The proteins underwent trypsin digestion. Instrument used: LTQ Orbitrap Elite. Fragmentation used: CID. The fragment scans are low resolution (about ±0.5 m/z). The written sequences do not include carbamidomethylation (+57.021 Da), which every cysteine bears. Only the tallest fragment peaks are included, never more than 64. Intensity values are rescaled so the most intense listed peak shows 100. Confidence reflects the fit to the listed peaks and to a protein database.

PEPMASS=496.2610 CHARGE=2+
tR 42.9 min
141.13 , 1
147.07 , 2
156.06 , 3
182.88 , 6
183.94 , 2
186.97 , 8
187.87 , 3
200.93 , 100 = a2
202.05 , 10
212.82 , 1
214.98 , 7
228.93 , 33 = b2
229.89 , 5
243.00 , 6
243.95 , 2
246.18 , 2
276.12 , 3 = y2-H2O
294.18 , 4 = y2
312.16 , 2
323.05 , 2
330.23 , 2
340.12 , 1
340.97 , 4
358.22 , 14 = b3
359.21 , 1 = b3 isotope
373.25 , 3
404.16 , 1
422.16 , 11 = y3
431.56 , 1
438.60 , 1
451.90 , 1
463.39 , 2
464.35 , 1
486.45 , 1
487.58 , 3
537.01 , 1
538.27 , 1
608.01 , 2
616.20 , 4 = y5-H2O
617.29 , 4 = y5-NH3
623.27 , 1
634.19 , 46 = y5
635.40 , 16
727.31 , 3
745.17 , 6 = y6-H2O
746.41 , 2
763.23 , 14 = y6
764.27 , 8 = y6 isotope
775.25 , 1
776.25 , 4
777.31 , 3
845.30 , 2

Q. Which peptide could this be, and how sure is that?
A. DIEPDKFK, probability 99%

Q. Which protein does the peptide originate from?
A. Probable hydrolase YcaC (ycaC, P21367), residues 30 to 37.

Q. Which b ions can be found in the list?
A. b2 and b3.

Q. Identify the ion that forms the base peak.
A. m/z 200.93 is labelled a2, which refers to the first 2 residues (DI), charge 1+, minus CO.

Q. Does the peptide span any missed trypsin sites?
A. The number of missed sites is 1: after K6.